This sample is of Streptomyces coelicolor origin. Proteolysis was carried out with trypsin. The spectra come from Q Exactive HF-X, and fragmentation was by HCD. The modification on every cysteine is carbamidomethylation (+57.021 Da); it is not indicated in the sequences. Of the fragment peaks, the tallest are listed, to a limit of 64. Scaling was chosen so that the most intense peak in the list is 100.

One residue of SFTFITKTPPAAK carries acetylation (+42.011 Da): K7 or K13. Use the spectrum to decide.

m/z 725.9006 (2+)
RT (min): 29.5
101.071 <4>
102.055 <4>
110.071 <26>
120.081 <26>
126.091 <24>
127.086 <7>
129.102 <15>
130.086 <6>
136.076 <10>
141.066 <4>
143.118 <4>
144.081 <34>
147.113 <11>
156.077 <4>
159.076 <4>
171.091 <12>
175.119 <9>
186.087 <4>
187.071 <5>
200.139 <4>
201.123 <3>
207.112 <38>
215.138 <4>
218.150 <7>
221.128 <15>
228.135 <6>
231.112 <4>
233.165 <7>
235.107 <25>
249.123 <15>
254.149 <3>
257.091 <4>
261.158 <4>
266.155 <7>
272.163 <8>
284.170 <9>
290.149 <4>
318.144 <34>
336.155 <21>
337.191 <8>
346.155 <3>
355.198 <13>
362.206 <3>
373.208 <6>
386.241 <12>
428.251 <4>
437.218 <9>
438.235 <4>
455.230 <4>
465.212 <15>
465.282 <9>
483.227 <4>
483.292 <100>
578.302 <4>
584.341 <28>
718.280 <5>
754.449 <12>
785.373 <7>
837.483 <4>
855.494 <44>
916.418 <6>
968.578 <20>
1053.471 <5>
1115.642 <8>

The site is K7, and the peptide is written SFTFITK(ac)TPPAAK. Modification at K7 explains y4 at 386.241, y5 at 483.292 and y6 at 584.341; modification at K13 does not.

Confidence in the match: very strong, 99%
Ion assignments:
- y1, 147.113
- y2, 218.150
- y4, 386.241
- y5, 483.292
- y6, 584.341
- y7, 754.449
- y8, 855.494
- y8^2, 428.251
- y9, 968.578
- y10, 1115.642
- b2, 235.107
- b3, 336.155
- b4, 483.227
- y1-18, 129.102
- y1-17, 130.086
- y2-18, 200.139
- y2-17, 201.123
- y3-17, 272.163
- y8-18, 837.483
- b3-18, 318.144
- b4-18, 465.212
- b5-18, 578.302
- a2, 207.112
- a4, 455.230
- IT internal, 215.138
- FT-28 internal, 221.128
- FT-18 internal, 231.112
- FI-28 internal, 233.165
- FT internal, 249.123
- FI internal, 261.158
- TK(ac)T-18 internal, 355.198
- TFI internal, 362.206
- TK(ac)T internal, 373.208
- imm. F, 120.081
- imm. K(ac)-17, 126.091
- imm. K(ac), 143.118